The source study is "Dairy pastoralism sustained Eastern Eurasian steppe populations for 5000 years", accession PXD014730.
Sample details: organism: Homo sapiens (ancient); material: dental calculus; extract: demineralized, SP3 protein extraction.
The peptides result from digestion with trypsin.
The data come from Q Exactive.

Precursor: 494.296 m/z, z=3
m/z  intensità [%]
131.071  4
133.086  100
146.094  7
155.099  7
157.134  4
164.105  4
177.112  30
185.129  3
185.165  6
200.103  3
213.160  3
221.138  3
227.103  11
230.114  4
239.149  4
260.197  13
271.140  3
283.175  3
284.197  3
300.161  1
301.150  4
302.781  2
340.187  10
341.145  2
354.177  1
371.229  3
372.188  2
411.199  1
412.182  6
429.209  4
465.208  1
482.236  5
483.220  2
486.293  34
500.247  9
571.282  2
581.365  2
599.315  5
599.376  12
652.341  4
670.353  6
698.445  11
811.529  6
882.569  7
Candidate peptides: {"TGAAQAVALVLPELK": 0.99}
Modifications: none
Molecular formula: C67H117N17O20
Theoretical neutral mass: 1479.8661 Da
Explained intensity: 44%
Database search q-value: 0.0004
Precursor neutral mass: 1479.866 Da
Order taken from the database: T1-A3, P12-E13, L14-K15
Peak assignments: 200.103 is int. GAA, 230.114 is b3, 260.197 is y2, 271.140 is int. AAQ, 284.197 is int. VAL, 301.150 is b4, 340.187 is int. LPE, 371.229 is y3-H2O, 411.199 is b5-H2O, 412.182 is b5-NH3, 429.209 is b5, 482.236 is b6-H2O, 483.220 is b6-NH3, 486.293 is y4, 500.247 is b6, 581.365 is y5-H2O, 599.315 is b7, 599.376 is y5, 652.341 is b8-H2O, 670.353 is b8, 698.445 is y6, 811.529 is y7, 882.569 is y8